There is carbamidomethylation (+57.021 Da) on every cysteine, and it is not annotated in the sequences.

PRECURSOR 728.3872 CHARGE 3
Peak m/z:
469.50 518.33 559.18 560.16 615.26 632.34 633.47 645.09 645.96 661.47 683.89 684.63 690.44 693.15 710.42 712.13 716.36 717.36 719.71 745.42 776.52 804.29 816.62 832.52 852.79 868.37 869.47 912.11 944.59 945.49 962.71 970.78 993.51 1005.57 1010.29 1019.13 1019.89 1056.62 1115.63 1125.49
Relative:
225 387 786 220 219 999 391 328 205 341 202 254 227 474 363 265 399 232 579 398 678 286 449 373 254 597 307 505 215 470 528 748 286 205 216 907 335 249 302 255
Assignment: NESDLPVISIGLEALNEEIK
Confidence: 99%
Modified residues: none
Chemical formula: C95H159N23O35
Matched intensity: 60%
Cleavages seen: 12 of 19
Precursor neutral mass: 2182.140 Da
Stretches of unproven order: N1-E2, S3-L5, P6-I8, S9-I10
Peak annotations: y5 = 632.34 | b19^2 = 1019.13 | b5 = 559.18 | y18^2 = 970.78 | b15^2 = 776.52 | b8 = 868.37 | b14^2 = 719.71 | b18^2 = 962.71 | y8 = 945.49 | y7 = 816.62 | y6 = 745.42 | y5 isotope = 633.47 | y4 = 518.33 | y10 = 1115.63 | b11 = 1125.49 | b13^2 = 684.63 | b5 isotope = 560.16 | y11^2 or y5-17 = 615.26 | b19-18^2 = 1010.29

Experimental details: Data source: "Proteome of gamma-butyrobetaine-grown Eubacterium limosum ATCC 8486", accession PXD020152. Origin (species): Eubacterium limosum. Conditions of this sample: strain: ATCC 8486; genome: CP019962.1; material: cells; treatment: gamma-butyrobetaine as growth substrate; dose: 50 mM; medium: defined anaerobic low salt medium. Proteolysis: trypsin. Spectrometer: Orbitrap Fusion. Fragments were measured at unit resolution, so match them within 0.5 m/z.